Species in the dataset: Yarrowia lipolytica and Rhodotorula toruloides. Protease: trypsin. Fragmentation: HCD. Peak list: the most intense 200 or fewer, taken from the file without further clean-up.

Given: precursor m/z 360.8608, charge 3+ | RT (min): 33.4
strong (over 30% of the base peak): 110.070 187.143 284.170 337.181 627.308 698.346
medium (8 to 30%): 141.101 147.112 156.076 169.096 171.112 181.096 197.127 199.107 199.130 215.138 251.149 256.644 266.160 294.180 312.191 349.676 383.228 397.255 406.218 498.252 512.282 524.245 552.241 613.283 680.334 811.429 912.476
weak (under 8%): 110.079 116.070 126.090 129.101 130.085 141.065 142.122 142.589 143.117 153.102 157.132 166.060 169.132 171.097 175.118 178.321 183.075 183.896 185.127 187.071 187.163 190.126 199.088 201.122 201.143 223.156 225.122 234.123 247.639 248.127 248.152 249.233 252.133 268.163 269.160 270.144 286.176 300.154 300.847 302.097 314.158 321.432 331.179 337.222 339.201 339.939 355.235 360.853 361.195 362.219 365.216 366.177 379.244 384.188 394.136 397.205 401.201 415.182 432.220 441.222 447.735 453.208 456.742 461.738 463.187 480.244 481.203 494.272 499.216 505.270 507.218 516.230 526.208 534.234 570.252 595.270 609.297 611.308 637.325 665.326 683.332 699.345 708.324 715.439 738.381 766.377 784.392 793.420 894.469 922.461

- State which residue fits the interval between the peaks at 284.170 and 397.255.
  The match is leucine or isoleucine (L/I): gap 113.085, residue mass 113.084.

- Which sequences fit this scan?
  APTLADDLHK, very strong, 99%

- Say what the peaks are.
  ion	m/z
H immonium	110.070
y1-H2O	129.101
y1-NH3	130.085
a2	141.101
y2^2+	142.589
y1	147.112
internal LA-CO	157.132
b2	169.096
internal PT-CO	171.112
internal PT-H2O	181.096
internal LA	185.127
internal AD	187.071
internal TL-CO	187.143
internal TL-H2O	197.127
internal PT	199.107
y3^2+	199.130
internal TL	215.138
internal LH-CO	223.156
y4-H2O^2+	247.639
internal LH	251.149
b3-H2O	252.133
y4^2+	256.644
y2-H2O	266.160
internal TLA-H2O	268.163
b3	270.144
y2	284.170
internal TLA	286.176
internal PTL-H2O	294.180
internal LAD	300.154
internal ADD	302.097
internal PTL	312.191
y5^2+	314.158
y9^3+	337.181
y6^2+	349.676
a4	355.235
b4-H2O	365.216
internal DLH	366.177
y3-H2O	379.244
b4	383.228
y3	397.255
internal TLAD	401.201
y7^2+	406.218
internal LADD	415.182
y8-H2O^2+	447.735
y8^2+	456.742
internal DDLH	481.203
y4-H2O	494.272
internal PTLAD	498.252
y9^2+	505.270
y4	512.282
y5-H2O	609.297
internal PTLADD	613.283
y5	627.308
y6-H2O	680.334
y6	698.346
y6 iso1	699.345
y7-H2O	793.420
y7	811.429
y8-H2O	894.469
y8	912.476